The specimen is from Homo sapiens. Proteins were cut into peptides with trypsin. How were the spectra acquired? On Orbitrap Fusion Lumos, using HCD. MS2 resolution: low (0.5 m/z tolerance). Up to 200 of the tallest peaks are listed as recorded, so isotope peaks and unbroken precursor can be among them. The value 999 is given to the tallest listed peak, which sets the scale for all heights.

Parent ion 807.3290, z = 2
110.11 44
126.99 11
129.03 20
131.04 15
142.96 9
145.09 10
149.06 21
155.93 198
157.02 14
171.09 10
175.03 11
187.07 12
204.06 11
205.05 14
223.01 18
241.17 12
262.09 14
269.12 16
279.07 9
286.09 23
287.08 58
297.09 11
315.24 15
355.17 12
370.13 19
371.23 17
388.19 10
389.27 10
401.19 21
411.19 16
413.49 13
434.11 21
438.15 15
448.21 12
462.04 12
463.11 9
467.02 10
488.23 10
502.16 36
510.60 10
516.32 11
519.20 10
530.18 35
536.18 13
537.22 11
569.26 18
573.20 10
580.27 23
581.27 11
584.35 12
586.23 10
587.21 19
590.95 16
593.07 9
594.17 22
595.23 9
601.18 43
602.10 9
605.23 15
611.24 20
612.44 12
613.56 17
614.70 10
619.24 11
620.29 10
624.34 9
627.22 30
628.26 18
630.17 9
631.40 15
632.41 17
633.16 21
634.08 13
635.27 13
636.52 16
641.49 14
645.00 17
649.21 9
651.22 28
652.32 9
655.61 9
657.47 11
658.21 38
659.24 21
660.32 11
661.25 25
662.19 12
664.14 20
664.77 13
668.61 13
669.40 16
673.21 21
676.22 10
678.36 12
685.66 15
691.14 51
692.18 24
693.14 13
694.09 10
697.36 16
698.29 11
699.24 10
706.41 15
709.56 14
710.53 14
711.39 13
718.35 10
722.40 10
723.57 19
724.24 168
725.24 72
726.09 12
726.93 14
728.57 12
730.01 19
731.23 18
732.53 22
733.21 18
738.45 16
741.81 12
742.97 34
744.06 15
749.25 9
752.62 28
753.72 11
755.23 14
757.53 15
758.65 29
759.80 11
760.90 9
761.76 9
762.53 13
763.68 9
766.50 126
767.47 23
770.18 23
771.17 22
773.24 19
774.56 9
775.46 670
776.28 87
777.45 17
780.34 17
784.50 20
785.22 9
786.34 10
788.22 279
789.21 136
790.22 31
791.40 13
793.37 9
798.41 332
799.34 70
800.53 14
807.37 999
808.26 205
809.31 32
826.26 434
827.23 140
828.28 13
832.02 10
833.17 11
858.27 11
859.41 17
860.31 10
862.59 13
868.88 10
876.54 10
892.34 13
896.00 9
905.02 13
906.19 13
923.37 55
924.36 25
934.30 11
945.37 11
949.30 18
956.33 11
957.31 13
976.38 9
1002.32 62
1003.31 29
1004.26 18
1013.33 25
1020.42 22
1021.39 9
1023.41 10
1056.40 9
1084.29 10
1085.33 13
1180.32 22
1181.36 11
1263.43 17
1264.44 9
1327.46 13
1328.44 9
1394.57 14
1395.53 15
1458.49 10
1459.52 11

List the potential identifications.
ERDEAGPAPPC(+57.02)M(+15.99)MH
Estimated confidence: 0.98

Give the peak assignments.
155.93 = y1, 287.08 = y2, 434.11 = y3, 594.17 = y4, 691.14 = y5, 788.22 = y6, 1013.33 = y9, 286.09 = b2, 401.19 = b3, 530.18 = b4, 601.18 = b5, 658.21 = b6, 755.23 = b7, 826.26 = b8, 923.37 = b9, 1020.42 = b10, 673.21 = y5-H2O, 770.18 = y6-H2O, 1002.32 = b10-H2O, 502.16 = a4, 798.41 = parent-H2O^2, 110.11 = immonium H, 595.23 = y4 iso1, 602.10 = b5 iso1, 659.24 = b6 iso1, 692.18 = y5 iso1, 789.21 = y6 iso1, 827.23 = b8 iso1, 924.36 = b9 iso1, 1021.39 = b10 iso1

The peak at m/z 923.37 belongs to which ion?
m/z 923.37 is labelled b9, which refers to the first 9 residues (ERDEAGPAP), charge 1+.